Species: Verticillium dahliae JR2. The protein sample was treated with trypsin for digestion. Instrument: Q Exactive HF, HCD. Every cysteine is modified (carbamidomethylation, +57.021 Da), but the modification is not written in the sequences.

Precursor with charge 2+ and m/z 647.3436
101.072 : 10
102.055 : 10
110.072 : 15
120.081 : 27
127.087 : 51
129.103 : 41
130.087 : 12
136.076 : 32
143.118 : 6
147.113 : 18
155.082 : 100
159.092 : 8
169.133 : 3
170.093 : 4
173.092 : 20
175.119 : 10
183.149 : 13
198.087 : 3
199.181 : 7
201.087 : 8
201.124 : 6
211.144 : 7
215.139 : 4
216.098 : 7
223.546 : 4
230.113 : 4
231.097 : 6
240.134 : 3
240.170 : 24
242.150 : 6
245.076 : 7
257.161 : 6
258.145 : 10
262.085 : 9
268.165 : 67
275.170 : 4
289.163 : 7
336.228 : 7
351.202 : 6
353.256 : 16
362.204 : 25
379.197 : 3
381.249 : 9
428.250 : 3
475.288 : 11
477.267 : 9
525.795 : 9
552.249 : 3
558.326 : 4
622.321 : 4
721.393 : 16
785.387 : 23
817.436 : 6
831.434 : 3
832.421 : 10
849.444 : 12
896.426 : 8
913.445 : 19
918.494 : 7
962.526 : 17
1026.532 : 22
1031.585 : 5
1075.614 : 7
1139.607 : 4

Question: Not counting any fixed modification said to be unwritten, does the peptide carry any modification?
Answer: Yes. What should be reported: oxidation on M7.

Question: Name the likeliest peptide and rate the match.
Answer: GPLLQYM(+15.99)ISQK (prob. 0.99)

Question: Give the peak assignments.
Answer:
imm. Q	101.072
a2	127.087
y1-H2O	129.103
y1-NH3	130.087
imm. Y	136.076
y1	147.113
b2	155.082
int(PL-CO)	183.149
int(SQ-H2O)	198.087
int(IS)	201.124
int(PL)	211.144
int(SQ)	216.098
a3	240.170
int(LQ)	242.150
y2-H2O	257.161
y2-NH3	258.145
b3	268.165
y2	275.170
a4	353.256
y3	362.204
b4	381.249
y4	475.288
int(LQYM(+15.99))	552.249
y5-CH4SO	558.326
y5	622.321
y6-CH4SO	721.393
y6	785.387
y7-CH4SO	849.444
y7-NH3	896.426
y7	913.445
y8-CH4SO	962.526
y8	1026.532
y9-CH4SO	1075.614
y9	1139.607

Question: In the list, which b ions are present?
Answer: b2, b3 and b4.